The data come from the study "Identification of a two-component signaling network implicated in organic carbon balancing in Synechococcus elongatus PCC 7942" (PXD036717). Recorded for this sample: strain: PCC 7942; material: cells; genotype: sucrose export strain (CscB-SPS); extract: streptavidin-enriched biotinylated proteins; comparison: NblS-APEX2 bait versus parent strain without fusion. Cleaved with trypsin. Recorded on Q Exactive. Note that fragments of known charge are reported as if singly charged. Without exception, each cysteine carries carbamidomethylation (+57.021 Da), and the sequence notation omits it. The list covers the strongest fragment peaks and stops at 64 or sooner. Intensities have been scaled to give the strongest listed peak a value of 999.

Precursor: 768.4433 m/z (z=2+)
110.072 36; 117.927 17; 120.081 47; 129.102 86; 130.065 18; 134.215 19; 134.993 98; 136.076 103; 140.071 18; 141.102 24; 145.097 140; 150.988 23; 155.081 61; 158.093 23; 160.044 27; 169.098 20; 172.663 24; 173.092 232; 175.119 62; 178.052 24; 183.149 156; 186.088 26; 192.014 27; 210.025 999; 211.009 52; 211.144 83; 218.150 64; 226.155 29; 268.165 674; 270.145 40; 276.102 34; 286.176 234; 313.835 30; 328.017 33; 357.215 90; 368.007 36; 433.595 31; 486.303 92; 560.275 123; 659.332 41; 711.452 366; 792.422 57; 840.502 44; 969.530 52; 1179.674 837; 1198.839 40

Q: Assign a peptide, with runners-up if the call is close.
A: ATLAPIEEPKPLTR, 99%

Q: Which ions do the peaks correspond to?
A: 141.102 = internal AP-CO; 145.097 = a2+; 155.081 = b2-H2O+; 158.093 = y1-NH3+; 169.098 = internal AP; 173.092 = b2+; 175.119 = y1+; 183.149 = internal PI-CO; 211.144 = internal PI; 226.155 = internal PK; 268.165 = b3-H2O+; 286.176 = b3+; 357.215 = b4+; 486.303 = y4+; 711.452 = y6+; 840.502 = y7+; 969.530 = y8+; 1179.674 = y10+

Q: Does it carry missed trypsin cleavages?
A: There are none.

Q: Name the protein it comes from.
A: Signal peptide peptidase A. Serine peptidase. MEROPS family S49 (Synpcc7942_1916, Q31LX3), residues 226 to 239.

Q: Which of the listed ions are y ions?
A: y1, y4, y6, y7, y8 and y10.

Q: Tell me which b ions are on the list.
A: b2, b3 and b4.